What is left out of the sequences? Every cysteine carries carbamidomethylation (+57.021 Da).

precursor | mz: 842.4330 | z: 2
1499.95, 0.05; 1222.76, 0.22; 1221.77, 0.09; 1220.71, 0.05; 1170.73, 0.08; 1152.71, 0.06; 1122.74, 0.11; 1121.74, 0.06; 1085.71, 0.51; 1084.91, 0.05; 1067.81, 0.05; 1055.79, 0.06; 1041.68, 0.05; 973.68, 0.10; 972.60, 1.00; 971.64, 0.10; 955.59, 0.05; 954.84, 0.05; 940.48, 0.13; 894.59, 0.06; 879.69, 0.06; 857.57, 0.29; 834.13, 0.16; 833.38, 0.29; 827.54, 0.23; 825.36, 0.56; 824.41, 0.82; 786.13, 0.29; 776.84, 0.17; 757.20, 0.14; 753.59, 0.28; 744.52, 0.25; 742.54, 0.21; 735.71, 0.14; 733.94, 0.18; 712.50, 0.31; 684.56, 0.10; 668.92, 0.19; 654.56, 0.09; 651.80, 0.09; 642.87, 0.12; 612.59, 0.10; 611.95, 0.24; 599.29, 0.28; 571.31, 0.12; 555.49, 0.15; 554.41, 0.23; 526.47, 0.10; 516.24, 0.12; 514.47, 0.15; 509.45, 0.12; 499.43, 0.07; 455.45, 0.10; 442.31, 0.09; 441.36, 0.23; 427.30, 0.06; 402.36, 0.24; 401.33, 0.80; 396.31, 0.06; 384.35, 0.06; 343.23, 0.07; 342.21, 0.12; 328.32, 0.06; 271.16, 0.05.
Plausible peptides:
1. ISFNHIDITESLER[Label:13C(6)15N(4)]	firm
Modifications: a heavy SILAC label on R14; Theoretical neutral mass: 1682.8503 Da; Precursor mass error: +0.7 ppm; Backbone bonds with an ion: 12 of 13; From protein: Probable cytosol aminopeptidase (ampA, A0A0H3K700); Position in protein: 30-43; Neutral mass: 1682.851 Da; Order taken from the database: L12-E13
Marked peaks:
  427.30 y3
  514.47 y4
  599.29 b5
  611.95 y10²⁺
  668.92 y11²⁺
  684.56 a6
  712.50 b6
  742.54 y12²⁺
  744.52 y6
  786.13 y13²⁺
  827.54 b7
  833.38 precursor-H2O²⁺
  857.57 y7
  940.48 b8
  955.59 y8-NH3
  972.60 y8
  973.68 y8 iso1
  1041.68 b9
  1067.81 y9-H2O
  1085.71 y9
  1152.71 b10-H2O
  1170.73 b10
  1222.76 y10
  1499.95 b13

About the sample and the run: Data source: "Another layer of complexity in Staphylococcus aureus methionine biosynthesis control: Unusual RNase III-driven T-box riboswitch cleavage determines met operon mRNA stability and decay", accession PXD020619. Sample source (organism): Staphylococcus aureus subsp. aureus str. Newman. Conditions of this sample: strain: Newman; material: cells; medium: chemically defined medium without methionine; treatment: methionine addition after methionine deprivation; dose: 10 mM methionine. The digestion used trypsin. MS2 resolution: low (0.5 m/z tolerance).